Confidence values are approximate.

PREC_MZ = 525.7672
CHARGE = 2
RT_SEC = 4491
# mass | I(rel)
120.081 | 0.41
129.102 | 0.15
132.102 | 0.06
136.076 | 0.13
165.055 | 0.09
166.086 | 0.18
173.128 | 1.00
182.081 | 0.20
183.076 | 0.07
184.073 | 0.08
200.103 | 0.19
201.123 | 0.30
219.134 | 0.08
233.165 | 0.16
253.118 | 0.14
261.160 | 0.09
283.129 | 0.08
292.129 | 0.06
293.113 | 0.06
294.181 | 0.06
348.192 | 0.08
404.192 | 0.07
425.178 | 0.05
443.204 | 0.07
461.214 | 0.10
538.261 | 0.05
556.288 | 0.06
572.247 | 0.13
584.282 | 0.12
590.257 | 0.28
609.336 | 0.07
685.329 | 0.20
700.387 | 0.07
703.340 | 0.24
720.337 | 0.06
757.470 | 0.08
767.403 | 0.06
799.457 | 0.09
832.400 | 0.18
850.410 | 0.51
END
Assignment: SIFLEGHTF [99%]
Mods: none
Elemental formula: C50H71N11O14
Precursor mass error: +1.6 ppm
Explained intensity: 66%
Backbone bonds with an ion: 6 of 8
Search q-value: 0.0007
Species: Homo sapiens
Measured neutral mass: 1049.520 Da
Fragment matches: 120.081: Imm-F; 166.086: y1; 173.128: a2; 201.123: b2; 233.165: int IF-CO; 261.160: int IF; 348.192: b3; 404.192: y3; 425.178: int EGHT; 443.204: y4-H2O; 461.214: y4; 572.247: y5-H2O; 590.257: y5; 685.329: y6-H2O; 703.340: y6; 832.400: y7-H2O; 850.410: y7

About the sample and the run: Sample from Homo sapiens. Sample conditions: extract: HLA-I bound peptides (immunoprecipitation). No protease was used to prepare these peptides. Fragmentation by HCD; spectra measured on Orbitrap Fusion Lumos.